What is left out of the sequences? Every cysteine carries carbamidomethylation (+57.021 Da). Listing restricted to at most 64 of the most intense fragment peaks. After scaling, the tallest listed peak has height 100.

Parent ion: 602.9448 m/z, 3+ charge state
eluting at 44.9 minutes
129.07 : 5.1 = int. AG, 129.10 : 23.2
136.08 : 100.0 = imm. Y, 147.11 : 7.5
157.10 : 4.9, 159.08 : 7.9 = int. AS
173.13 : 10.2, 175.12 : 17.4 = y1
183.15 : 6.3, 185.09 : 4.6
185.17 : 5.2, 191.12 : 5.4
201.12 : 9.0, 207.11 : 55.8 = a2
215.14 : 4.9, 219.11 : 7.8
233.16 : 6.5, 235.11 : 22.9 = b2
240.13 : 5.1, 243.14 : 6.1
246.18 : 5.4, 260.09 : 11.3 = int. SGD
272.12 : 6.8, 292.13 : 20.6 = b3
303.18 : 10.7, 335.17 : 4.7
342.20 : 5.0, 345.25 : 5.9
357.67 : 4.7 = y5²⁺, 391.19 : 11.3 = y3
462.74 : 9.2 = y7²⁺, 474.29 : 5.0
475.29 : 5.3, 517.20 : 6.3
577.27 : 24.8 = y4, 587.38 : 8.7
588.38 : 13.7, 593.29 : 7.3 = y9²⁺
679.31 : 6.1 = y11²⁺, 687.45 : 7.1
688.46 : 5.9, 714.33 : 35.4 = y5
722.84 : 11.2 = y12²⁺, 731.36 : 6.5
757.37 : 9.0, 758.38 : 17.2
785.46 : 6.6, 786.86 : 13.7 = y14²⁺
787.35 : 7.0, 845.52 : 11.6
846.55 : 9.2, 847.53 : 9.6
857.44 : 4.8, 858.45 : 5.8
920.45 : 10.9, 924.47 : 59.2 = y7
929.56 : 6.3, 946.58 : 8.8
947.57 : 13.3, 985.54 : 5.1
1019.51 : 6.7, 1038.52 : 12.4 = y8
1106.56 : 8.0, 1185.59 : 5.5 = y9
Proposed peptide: YAGASGDFNPIHWSER
Confidence: 99%
Mods: none
Elemental formula: C81H111N23O25
Theoretical neutral mass: 1805.8121 Da
Intensity explained: 56%
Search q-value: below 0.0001
Protein's organism: Frankia alni
Residues the ladder does not order: Y1-A2, G6-D7, P10-I11, S14-E15

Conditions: Taxon: Frankia alni ACN14a. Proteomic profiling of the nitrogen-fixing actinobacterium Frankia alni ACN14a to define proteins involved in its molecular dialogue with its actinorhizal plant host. Digest: trypsin. Mass spectrometer used: Q Exactive.